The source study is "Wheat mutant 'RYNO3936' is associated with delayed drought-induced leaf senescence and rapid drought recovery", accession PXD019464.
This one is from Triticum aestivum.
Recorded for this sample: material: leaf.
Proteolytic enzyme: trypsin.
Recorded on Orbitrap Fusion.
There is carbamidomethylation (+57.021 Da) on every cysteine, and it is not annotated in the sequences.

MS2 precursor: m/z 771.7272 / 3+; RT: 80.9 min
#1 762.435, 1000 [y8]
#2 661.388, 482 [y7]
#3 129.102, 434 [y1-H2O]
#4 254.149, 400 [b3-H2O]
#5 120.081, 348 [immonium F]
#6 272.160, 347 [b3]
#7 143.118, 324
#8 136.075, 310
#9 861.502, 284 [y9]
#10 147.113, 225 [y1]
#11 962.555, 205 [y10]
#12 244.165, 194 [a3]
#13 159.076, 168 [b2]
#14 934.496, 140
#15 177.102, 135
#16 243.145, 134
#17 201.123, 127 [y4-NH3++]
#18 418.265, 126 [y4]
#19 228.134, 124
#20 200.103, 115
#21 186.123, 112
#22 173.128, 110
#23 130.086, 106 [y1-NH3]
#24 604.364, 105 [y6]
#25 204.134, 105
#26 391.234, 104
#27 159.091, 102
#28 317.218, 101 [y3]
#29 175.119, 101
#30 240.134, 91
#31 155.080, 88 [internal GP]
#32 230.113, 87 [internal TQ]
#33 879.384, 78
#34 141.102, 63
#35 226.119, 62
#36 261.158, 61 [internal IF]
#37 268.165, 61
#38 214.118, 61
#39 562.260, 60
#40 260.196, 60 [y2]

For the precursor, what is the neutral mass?
The value is 2312.160 Da, the product of (m/z − 1.00728) and 3.

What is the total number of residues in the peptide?
Its length is 23 residues.

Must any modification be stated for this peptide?
No reportable modification.

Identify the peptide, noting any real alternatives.
GTIFFTQEGDGPTTVTGSVTGLK, probability 0.99